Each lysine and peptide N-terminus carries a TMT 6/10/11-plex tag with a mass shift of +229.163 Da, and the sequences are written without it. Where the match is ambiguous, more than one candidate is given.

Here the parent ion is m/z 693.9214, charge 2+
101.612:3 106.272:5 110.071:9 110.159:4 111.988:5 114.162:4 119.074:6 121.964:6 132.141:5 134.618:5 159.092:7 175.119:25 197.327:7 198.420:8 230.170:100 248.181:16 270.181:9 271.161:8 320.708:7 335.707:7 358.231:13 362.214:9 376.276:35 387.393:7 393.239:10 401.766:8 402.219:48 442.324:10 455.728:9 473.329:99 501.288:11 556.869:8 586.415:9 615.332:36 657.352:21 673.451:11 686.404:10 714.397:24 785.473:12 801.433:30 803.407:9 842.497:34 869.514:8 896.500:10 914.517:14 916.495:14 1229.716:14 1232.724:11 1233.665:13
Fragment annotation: 230.170 tag ion; 376.276 y1; 402.219 b2; 473.329 y2; 501.288 b3; 586.415 y3; 615.332 b4; 673.451 y4; 686.404 a5; 714.397 b5; 801.433 b6; 896.500 b7-H2O; 914.517 b7
Candidate peptides: {"GDVNVSLPK": 0.99}
Bond coverage: 7 of 8
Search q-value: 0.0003
Protein match: AHNAK nucleoprotein (AHNAK, A0A8C0MJ24)
Position in protein: 2845-2853
Observed mass: 1385.828 Da
Stretches of unproven order: G1-D2

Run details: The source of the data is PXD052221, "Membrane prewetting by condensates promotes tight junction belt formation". The biological material was derived from Canis lupus familiaris. Sample details: strain: MDCK-II. Digestion enzyme: trypsin. These spectra were measured on Orbitrap Fusion Lumos.